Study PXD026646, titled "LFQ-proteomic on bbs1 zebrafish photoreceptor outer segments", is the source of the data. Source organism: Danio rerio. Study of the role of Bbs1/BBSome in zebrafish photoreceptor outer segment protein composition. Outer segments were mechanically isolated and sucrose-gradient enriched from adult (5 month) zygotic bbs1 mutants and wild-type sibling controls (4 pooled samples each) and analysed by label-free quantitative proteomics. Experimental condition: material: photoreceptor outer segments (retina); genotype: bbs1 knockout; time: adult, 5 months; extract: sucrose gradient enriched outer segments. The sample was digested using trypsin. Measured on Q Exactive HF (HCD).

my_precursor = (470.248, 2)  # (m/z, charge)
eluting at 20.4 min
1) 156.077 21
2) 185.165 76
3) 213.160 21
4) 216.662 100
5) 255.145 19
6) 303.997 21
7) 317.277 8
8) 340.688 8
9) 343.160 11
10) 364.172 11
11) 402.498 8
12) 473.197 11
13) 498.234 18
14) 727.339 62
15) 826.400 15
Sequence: IVTQNEVH (prob. 0.99)
Modifications: none | Chemical formula: C40H66N12O14 | Calculated monoisotopic mass: 938.4821 Da | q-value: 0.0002 | Protein: Succinyl-CoA:glutarate CoA-transferase (sugct, A0AB13AA97) | Location: 437-444 | Observed mass: 938.481 Da | Residues the ladder does not order: T3-Q4, N5-E6
Explained peaks: 156.077 (y1), 185.165 (a2), 213.160 (b2), 255.145 (y2), 343.160 (NEV internal), 364.172 (y6++), 473.197 (TQNE internal), 498.234 (y4), 727.339 (y6), 826.400 (y7)